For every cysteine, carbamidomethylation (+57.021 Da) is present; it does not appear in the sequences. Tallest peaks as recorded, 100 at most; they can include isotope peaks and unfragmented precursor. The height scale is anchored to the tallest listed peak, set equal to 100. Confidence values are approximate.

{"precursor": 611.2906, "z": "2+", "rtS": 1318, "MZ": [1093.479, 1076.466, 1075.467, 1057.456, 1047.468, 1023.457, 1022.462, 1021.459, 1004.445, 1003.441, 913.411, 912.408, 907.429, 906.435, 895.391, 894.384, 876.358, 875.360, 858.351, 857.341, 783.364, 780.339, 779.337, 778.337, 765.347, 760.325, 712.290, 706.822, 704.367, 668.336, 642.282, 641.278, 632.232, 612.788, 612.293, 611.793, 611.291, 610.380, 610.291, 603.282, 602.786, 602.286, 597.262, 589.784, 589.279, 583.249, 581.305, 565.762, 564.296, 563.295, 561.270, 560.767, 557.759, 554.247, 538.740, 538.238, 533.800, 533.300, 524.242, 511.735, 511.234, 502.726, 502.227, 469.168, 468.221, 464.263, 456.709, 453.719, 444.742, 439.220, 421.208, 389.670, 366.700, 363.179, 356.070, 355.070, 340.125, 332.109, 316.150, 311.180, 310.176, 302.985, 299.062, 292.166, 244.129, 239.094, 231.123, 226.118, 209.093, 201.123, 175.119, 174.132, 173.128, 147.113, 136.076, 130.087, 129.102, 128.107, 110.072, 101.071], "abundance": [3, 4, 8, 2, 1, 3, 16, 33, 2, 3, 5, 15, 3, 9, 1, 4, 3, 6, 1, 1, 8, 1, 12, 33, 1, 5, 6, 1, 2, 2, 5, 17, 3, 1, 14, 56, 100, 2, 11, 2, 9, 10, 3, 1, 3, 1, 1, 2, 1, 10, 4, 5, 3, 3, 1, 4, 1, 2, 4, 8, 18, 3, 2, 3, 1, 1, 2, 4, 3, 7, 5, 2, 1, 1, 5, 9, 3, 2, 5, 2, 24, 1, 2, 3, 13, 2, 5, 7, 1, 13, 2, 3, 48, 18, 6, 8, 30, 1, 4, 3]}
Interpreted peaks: 611.291 prec²⁺, 611.793 prec²⁺ 13C, 173.128 a2, 778.337 y6, 1021.459 y8, 129.102 y1-H2O, 310.176 y2, 511.234 y8²⁺, 147.113 y1, 641.278 y5, 1022.462 y8 13C, 912.408 b8, 612.293 prec²⁺ 13C2, 244.129 int DK, 201.123 b2, 779.337 y6 13C, 602.286 prec-H2O²⁺, 563.295 b5-H2O, 906.435 y7, 602.786 prec-H2O²⁺ 13C, 511.735 y8²⁺ 13C, 130.087 y1-NH3, 783.364 b7, 1075.467 b9, 439.220 y3, 136.076 immonium Y, 760.325 y6-H2O, 560.767 y9²⁺, 913.411 b8 13C, 642.282 y5 13C, 421.208 y3-H2O, 316.150 b3, 453.719 y7²⁺, 110.072 immonium H, 1076.466 b9 13C, 538.238 b9²⁺, 561.270 y9²⁺ 13C, 469.168 int HSDE, 174.132 a2 13C, 1003.441 y8-H2O, 340.125 int HSD, 1023.457 y8 13C2, 554.247 y4, 502.726 y8-H2O²⁺ 13C, 292.166 y2-H2O, 1004.445 y8-H2O 13C, 332.109 int SDE, 311.180 y2 13C, 389.670 y6²⁺, 668.336 b6, 1057.456 b9-H2O, 502.227 y8-H2O²⁺, 603.282 prec-H2O²⁺ 13C2, 456.709 b8²⁺, 780.339 y6 13C2, 581.305 b5, 564.296 b5-H2O 13C, 468.221 int DKHS, 1047.468 a9, 765.347 b7-H2O, 538.740 b9²⁺ 13C
Candidate sequences: {"TVDKHSDEYK": "99%"}
Modified residues: none; Chemical formula: C52H80N14O20; Calculated monoisotopic mass: 1220.5673 Da; Matched intensity: 85%; Backbone bonds with an ion: 9 of 9; Protein match: CCAAT/enhancer-binding protein beta (CEBPB, P17676); Neutral mass: 1220.567 Da; Order taken from the database: none

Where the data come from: Organism: Homo sapiens. Sample conditions: strain: HCC1937; material: cells; extract: HLA class I bound peptides (immunoprecipitation); method: Q Exactive. The fragmentation method was HCD.